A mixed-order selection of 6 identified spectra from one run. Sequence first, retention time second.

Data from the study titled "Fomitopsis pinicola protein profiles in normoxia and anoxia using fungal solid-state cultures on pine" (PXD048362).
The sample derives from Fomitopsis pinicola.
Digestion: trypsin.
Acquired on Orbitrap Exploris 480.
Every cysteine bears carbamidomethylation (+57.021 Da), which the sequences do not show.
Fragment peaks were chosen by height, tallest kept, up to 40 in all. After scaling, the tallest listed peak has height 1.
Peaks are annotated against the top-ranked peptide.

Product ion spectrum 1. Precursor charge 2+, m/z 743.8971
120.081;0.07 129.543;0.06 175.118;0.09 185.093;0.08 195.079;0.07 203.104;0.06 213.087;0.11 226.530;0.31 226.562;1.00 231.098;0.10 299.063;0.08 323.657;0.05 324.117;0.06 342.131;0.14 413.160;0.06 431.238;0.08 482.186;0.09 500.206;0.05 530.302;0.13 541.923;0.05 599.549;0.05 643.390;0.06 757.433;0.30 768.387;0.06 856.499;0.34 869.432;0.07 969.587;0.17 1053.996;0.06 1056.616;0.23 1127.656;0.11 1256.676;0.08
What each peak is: y(1) +R at 175.118, y(4) +NAA at 431.238, y(5) +V at 530.302, y(6) +L at 643.390, y(7) +N at 757.433, y(8) +V at 856.499, y(9) +L at 969.587, y(10) +S at 1056.616, y(11) +A at 1127.656, y(12) +E at 1256.676, b(2) +ET at 231.098, b(2)-18 at 213.087, b(3)-18 at 342.131, b(4)-18 at 413.160, b(5)-18 at 500.206, a(2) at 203.104
Best hit: ETEASLVNLVNAAR
Posterior probability: 0.99
Recorded at 71.0 min

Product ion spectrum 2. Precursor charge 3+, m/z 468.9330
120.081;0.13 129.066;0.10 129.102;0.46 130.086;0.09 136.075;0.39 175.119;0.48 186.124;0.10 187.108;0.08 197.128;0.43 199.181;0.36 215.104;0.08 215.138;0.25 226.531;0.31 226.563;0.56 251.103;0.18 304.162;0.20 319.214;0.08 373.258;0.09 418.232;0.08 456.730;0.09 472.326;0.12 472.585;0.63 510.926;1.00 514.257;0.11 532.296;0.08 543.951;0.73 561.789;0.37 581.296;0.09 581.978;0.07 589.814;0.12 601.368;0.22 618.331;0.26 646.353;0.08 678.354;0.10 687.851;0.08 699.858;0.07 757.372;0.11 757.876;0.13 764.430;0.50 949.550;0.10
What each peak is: y(1) +R at 175.119, y(3) +VV at 373.258, y(4) +V at 472.326, y(5) +E at 601.368, y(6) +Y at 764.430, y(8) +GK at 949.550, y(9)^2+ +N at 532.296, y(10)^2+ +D at 589.814, y(11)^2+ +L at 646.353, y(10)-17^2+ at 581.296, a(2) at 199.181, immonium Y at 136.075
Best hit: LLDNGKYEVVVR
Posterior probability: 0.99
Recorded at 40.4 min

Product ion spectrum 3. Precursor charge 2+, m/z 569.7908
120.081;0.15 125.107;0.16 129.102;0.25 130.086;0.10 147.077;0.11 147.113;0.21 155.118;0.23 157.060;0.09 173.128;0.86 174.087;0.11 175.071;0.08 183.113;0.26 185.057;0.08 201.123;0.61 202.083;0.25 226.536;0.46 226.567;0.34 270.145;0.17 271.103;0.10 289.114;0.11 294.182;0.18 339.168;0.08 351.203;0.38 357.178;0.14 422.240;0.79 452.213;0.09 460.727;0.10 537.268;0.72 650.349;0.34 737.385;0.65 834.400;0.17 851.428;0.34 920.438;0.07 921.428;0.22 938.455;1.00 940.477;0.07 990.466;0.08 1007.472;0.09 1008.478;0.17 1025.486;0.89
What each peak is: y(1) +K at 147.113, y(2) +F at 294.182, y(3) +G at 351.203, y(4) +A at 422.240, y(5) +D at 537.268, y(6) +I at 650.349, y(7) +S at 737.385, y(8) +N at 851.428, y(9) +S at 938.455, y(10) +S at 1025.486, b(2) +LS at 201.123, y(1)-18 at 129.102, y(1)-17 at 130.086, y(8)-17 at 834.400, y(9)-17 at 921.428, y(9)-18^2+ at 460.727, y(10)-18 at 1007.472, b(2)-18 at 183.113, b(3)-18 at 270.145, a(2) at 173.128, internal SS-28 at 147.077, internal SS-18 at 157.060, internal SN-28 at 174.087, internal SS at 175.071, internal SN at 202.083, internal SSN-18 at 271.103, internal SSN at 289.114, internal IDAG at 357.178, immonium F at 120.081
Best hit: LSSNSIDAGFK
Posterior probability: 0.99
Recorded at 37.8 min

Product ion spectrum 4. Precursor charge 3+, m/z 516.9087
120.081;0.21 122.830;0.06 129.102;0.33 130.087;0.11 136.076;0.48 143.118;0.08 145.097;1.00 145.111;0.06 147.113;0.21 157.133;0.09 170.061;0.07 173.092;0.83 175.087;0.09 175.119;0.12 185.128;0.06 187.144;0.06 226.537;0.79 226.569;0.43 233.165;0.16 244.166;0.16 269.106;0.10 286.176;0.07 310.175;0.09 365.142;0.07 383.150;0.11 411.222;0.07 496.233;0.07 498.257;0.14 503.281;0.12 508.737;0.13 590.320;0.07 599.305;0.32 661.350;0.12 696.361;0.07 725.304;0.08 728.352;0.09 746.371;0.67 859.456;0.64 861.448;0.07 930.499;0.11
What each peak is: y(1) +K at 147.113, y(4) +NIE at 503.281, y(5) +S at 590.320, y(6) +A at 661.350, b(2) +HM at 269.106, b(3) +N at 383.150, b(4) +L at 496.233, b(6) +ND at 725.304, y(1)-18 at 129.102, y(1)-17 at 130.087, b(3)-18 at 365.142, immonium Y at 136.076
Best hit: HMNLNDYASNIEK
Posterior probability: 0.99
Apparently also in the isolation window: TALFTSTYK (2+), giving b(2) at 173.092, b(3) at 286.176, y(2) at 310.175, y(3) at 411.222, y(4) at 498.257, y(5) at 599.305, y(6) at 746.371, y(7) at 859.456, y(8) at 930.499
Recorded at 40.4 min

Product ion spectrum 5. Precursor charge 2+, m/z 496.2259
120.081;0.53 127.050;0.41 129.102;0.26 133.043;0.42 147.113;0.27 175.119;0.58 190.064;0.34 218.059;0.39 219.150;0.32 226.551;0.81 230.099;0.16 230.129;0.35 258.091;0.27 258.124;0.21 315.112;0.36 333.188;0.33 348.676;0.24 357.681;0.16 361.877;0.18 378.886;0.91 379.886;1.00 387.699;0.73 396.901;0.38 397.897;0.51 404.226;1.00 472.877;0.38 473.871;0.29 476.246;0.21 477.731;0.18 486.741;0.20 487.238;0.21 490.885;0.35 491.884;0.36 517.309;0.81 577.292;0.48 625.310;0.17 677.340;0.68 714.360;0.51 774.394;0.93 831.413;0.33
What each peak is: y(1) +R at 175.119, y(3) +GT at 333.188, y(4) +A at 404.226, y(5) +I at 517.309, y(6) +C at 677.340, y(7) +P at 774.394, y(7)^2+ at 387.699, y(8) +G at 831.413, b(2) +CG at 218.059, b(3) +P at 315.112, a(1) at 133.043, a(2) at 190.064, internal PC at 258.091
Best hit: CGPCIAGTR
Posterior probability: 0.99
Recorded at 18.4 min

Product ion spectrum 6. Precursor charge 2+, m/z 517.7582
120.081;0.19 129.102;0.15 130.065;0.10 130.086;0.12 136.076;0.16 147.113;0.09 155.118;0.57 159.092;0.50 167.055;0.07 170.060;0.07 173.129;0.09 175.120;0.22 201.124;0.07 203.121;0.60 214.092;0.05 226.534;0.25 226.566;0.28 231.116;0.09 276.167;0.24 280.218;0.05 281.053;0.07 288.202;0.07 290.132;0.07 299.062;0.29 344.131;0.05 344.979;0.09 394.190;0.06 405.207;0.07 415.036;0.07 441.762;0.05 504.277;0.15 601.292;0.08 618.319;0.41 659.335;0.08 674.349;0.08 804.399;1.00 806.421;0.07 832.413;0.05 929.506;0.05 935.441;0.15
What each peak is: y(1) +R at 175.120, y(2) +T at 276.167, y(3) +E at 405.207, y(4) +V at 504.277, y(5) +N at 618.319, y(6) +W at 804.399, y(7) +M at 935.441, b(2) +VM at 231.116, y(5)-17 at 601.292, y(6)-17^2+ at 394.190, a(2) at 203.121, immonium W at 159.092
Best hit: VMWNVETR
Posterior probability: 0.99
Recorded at 43.8 min